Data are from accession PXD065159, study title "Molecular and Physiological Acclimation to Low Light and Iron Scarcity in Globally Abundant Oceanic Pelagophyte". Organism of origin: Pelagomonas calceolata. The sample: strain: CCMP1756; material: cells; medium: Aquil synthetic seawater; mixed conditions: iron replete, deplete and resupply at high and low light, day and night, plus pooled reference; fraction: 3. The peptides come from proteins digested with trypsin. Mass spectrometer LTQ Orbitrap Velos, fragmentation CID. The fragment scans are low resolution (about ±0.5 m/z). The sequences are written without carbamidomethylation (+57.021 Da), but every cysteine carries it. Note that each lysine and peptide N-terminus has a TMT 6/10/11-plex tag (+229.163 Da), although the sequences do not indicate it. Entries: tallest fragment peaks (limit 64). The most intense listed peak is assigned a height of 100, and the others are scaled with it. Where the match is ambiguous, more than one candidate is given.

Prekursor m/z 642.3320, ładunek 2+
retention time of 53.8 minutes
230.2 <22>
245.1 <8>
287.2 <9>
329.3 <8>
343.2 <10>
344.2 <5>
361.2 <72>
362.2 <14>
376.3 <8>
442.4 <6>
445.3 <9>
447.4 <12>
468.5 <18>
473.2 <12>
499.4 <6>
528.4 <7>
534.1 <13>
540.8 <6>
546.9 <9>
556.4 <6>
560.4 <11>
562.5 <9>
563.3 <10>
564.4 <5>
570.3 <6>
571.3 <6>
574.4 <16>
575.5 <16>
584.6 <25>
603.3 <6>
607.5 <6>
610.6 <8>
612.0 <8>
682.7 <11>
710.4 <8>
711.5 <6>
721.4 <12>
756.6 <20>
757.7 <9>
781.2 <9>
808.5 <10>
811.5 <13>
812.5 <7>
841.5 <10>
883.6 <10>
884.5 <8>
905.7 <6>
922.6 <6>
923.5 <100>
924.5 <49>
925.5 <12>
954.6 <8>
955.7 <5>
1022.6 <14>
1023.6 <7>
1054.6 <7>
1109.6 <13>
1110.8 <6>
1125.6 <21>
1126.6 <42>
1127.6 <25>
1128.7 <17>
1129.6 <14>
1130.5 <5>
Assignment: GWTFSDVSR (firm, 99%)
Molecular formula: C55[13C]4H87N14[15N]O17
Theoretical neutral mass: 1282.6509 Da
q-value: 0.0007
Protein match: Uncharacterized protein (PECAL_6P07950, A0A8J2T2Q4)
Observed mass: 1282.649 Da
Residues whose order the peaks leave open: none
Peak identities: y2-NH3 = 245.1 | b1 = 287.2 | y3-H2O = 343.2 | y3 = 361.2 | y3 isotope = 362.2 | a2 = 445.3 | b2 = 473.2 | y8 2+ = 499.4 | b3-H2O = 556.4 | y5 = 563.3 | b3 = 574.4 | y6 = 710.4 | b4 = 721.4 | b5 = 808.5 | y7 = 811.5 | y7 isotope = 812.5 | b6 = 923.5 | b6 isotope = 924.5 | b7 = 1022.6 | b7 isotope = 1023.6 | b8 = 1109.6